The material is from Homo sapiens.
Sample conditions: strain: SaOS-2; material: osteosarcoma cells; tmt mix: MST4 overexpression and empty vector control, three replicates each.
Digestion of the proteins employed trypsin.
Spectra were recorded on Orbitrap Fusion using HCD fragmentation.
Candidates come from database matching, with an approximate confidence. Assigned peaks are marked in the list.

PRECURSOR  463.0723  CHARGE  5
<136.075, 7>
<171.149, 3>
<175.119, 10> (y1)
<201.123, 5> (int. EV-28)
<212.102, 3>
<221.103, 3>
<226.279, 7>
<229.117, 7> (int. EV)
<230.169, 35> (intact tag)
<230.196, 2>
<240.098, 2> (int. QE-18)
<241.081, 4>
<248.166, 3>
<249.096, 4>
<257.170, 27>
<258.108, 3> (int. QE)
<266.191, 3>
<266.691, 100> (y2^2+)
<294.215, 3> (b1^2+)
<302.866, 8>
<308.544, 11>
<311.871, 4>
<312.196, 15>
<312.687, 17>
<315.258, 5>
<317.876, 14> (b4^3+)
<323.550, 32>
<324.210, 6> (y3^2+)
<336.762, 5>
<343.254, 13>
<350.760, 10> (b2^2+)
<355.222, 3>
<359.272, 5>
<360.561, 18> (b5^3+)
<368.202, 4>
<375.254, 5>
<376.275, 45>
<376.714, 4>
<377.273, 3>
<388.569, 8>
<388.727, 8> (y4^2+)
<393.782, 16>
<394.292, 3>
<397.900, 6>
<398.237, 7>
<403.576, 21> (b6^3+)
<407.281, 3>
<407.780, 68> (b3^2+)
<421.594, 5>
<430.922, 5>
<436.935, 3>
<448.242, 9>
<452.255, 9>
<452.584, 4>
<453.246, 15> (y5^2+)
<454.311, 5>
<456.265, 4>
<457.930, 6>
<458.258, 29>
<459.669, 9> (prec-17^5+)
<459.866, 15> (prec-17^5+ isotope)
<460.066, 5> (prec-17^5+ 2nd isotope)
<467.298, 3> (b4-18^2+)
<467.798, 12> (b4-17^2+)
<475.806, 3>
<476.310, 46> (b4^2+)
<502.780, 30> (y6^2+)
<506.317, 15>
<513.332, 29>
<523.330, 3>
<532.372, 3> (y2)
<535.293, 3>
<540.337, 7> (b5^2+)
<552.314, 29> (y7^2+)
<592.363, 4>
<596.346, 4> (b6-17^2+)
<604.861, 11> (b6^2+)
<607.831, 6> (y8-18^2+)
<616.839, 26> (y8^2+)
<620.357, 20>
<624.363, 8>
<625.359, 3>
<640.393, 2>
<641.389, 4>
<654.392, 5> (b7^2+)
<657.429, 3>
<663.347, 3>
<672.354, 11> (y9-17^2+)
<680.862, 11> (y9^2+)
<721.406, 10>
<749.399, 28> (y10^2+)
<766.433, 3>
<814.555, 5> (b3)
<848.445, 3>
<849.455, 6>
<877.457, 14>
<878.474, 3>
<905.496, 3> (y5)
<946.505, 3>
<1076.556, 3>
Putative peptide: [TMT6plex]-K[TMT6plex]LNHQEVVEEDK[TMT6plex]R, high
Mods: a TMT 6/10/11-plex tag on the N-terminus, a TMT 6/10/11-plex tag on K1 and a TMT 6/10/11-plex tag on K12
Formula: C92[13C]12H174N25[15N]3O30
Precursor mass error: -0.6 ppm
Intensity explained: 54%
Backbone bonds with an ion: 12 of 12
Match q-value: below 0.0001
Source protein: Pre-mRNA-splicing factor SYF2 (SYF2, O95926)
Species: Homo sapiens
Precursor neutral mass: 2310.325 Da
Order not fixed by the main ion series: none